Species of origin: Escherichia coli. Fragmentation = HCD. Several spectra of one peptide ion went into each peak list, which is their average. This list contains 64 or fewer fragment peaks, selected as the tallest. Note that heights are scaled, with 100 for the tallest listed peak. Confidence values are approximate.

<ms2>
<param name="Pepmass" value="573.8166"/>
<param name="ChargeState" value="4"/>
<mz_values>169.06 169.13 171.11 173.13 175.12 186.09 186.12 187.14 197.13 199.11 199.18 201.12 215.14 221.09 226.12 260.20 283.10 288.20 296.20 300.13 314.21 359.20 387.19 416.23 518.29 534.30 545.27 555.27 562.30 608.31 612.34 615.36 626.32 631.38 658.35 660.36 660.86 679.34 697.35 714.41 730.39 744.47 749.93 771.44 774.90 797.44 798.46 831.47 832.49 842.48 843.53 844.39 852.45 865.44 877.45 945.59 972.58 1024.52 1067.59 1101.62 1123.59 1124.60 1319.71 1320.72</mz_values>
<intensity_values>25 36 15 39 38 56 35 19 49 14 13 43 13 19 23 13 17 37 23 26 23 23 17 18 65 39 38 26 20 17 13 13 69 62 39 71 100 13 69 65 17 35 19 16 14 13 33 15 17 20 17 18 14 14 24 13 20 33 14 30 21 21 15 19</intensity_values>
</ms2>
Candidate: KEEPAAAPAPTKEEVLLTEIR (very high, 99%)
Chemical formula: C101H170N26O34
Calculated monoisotopic mass: 2291.2373 Da
Matched intensity: 43%
Bonds covered: 15 of 20
Protein match: Large-conductance mechanosensitive channel (mscL, P0A742)
Residues: 106-126
Species: Escherichia coli
Order taken from the database: K1-E3, P4-A5, P10-T11, T18-E19
Peak assignments: PT-CO internal 171.11; y1 175.12; LT-CO internal 187.14; LT-H2O internal 197.13; PT internal 199.11; LT internal 215.14; y2 288.20; b3 387.19; y4 518.29; b5 555.27; b6-H2O 608.31; y10^2 615.36; b6 626.32; y5 631.38; b7-H2O 679.34; b7 697.35; y12^2 714.41; y6 744.47; y13^2 749.93; b15^2 774.90; y14^2 798.46; y7 843.53; b9 865.44; y8 972.58; y9 1101.62